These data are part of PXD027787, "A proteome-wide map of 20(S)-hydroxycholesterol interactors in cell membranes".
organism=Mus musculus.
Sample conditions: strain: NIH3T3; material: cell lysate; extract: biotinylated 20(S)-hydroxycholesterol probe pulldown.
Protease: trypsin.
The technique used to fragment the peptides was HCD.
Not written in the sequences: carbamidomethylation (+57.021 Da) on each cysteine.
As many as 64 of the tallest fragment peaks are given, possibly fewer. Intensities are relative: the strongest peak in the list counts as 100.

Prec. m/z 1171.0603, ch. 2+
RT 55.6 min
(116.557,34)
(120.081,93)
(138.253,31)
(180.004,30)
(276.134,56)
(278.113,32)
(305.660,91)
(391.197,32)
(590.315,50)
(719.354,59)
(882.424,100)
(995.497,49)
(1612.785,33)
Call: FQNYLTM(ox)DGFLLYELGDTGK, very likely, 90%
Chemical formula: C107H157N23O34S
Calculated mass: 2340.0984 Da
Matched intensity: 68%
Bonds covered: 5 of 19
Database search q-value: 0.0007
Protein's organism: Mus musculus
Measured neutral mass: 2340.106 Da
Residues the ladder does not order: F1-Q2, N3-L11, L15-K20
Peak assignments:
120.081,immonium F
276.134,b2
278.113,internal-NY
391.197,internal-NYL
590.315,y6
719.354,y7
882.424,y8
995.497,y9